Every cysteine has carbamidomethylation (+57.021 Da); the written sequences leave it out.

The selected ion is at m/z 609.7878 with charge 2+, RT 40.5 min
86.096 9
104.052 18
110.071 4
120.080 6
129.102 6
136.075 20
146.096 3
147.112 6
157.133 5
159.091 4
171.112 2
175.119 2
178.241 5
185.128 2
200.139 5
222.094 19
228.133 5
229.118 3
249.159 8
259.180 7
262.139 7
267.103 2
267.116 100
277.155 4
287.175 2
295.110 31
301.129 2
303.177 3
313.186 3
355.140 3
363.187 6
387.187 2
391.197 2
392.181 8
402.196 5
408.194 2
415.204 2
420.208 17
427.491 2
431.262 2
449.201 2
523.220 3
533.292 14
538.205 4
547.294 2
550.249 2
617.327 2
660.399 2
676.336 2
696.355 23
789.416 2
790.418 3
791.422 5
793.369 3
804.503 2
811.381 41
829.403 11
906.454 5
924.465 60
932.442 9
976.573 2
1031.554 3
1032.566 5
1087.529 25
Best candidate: MYIDYLGTDK (99%)
Monoisotopic mass: 1217.5638 Da | Mass error: -2.3 ppm | Share of listed intensity explained: 75% | Bonds covered: 9 of 9 | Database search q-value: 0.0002 | Observed mass: 1217.561 Da | Order taken from the database: none
Ions assigned:
* 147.112 = y1
* 262.139 = y2
* 363.187 = y3
* 420.208 = y4
* 533.292 = y5
* 696.355 = y6
* 811.381 = y7
* 924.465 = y8
* 1087.529 = y9
* 295.110 = b2
* 408.194 = b3
* 523.220 = b4
* 129.102 = y1-H2O
* 402.196 = y4-H2O
* 793.369 = y7-H2O
* 906.454 = y8-H2O
* 267.116 = a2
* 171.112 = int(LG)
* 229.118 = int(ID)
* 249.159 = int(YI-CO)
* 277.155 = int(YI)
* 387.187 = int(LGTD)
* 392.181 = int(YID)
* 449.201 = int(DYLG)
* 86.096 = imm(L/I)
* 104.052 = imm(M)
* 136.075 = imm(Y)

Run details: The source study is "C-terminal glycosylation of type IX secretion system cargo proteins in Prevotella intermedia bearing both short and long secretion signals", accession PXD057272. The sample was prepared from Prevotella intermedia ATCC 25611 = DSM 20706. The sample: strain: ATCC 25611; medium: brain-heart infusion and tryptic soy broth with hemin, vitamin K and cysteine; time: 24 h growth. The protease here was trypsin. Note that the data were acquired on Orbitrap Fusion Lumos with HCD fragmentation.